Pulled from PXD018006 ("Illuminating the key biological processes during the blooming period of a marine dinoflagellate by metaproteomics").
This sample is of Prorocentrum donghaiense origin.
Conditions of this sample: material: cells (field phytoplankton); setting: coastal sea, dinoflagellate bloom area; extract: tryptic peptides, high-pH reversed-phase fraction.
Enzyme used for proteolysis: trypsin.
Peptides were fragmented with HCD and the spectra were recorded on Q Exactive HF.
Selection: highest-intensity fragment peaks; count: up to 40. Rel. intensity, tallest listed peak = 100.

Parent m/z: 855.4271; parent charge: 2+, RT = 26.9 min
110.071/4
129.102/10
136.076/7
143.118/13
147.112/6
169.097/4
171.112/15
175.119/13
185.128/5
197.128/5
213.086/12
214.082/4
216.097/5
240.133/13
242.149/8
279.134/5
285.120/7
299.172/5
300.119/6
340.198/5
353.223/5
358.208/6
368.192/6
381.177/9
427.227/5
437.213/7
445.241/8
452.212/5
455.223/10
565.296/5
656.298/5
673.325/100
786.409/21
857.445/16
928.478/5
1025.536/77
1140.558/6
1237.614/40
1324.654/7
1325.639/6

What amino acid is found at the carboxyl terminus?
That is arginine (R).

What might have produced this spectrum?
GLAGSSPDPAALPGNTER
Estimated confidence: very high

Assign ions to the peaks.
a2	143.118
internal PA	169.097
b2	171.112
y1	175.119
internal LA	185.128
internal PD	213.086
internal NT	216.097
internal PAA	240.133
b3	242.149
b4	299.172
internal SPD	300.119
b5-H2O	368.192
internal PDPA	381.177
internal PDPAA	452.212
b6-H2O	455.223
internal PDPAAL	565.296
y6-NH3	656.298
y6	673.325
y7	786.409
y8	857.445
y9	928.478
y10	1025.536
y11	1140.558
y12	1237.614
y13	1324.654